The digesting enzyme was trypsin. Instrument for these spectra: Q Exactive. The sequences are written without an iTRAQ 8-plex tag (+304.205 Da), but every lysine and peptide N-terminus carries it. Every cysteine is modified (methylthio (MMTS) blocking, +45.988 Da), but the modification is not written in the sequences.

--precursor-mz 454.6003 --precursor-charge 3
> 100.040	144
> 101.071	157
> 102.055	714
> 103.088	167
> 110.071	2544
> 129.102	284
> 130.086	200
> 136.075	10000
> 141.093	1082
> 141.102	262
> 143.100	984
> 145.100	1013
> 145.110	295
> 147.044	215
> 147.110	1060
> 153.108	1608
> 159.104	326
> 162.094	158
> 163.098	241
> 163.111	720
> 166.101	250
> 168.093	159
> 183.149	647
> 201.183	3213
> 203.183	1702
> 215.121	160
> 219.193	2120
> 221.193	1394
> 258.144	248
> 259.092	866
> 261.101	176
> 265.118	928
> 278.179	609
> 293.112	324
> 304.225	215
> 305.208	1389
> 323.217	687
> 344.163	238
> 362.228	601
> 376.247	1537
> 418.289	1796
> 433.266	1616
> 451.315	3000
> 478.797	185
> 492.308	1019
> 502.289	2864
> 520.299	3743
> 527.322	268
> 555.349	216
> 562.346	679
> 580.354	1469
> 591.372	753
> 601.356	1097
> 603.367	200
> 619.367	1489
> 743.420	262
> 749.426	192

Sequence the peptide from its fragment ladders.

Precursor m/z = 454.6003, charge = 3+, neutral mass = 1360.779 Da.

Reading from the C-terminal end, the y series starts at water plus a proton (19.018):
y1 451.315: +432.297 = K(+304.21)
y2 580.354: +129.039 = E
y3 743.420: +163.066 = Y
From the final y ion to the whole peptide (MH+): 618.37 = a gap, left open

b ions in order from the N-terminus, measured from a proton (1.007):
b1 376.247: +375.240 = A with the terminal +304.21
b2 433.266: +57.019 = G
b3 520.299: +87.033 = S
b4 619.367: +99.068 = V
Last b -> MH+ - H2O (whole peptide): 724.41 = a gap, left open

AGSVYEK, calculated mass 1360.781 Da, is the peptide that was matched.

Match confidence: almost certain
Ions assigned:
* 102.055 = Imm-E
* 136.075 = Imm-Y
* 265.118 = int(YE-CO)
* 293.112 = int(YE)
* 305.208 = intact tag
* 376.247 = b1
* 433.266 = b2
* 451.315 = y1
* 492.308 = a3
* 502.289 = b3-H2O
* 520.299 = b3
* 562.346 = y2-H2O
* 580.354 = y2
* 591.372 = a4
* 601.356 = b4-H2O
* 619.367 = b4
* 743.420 = y3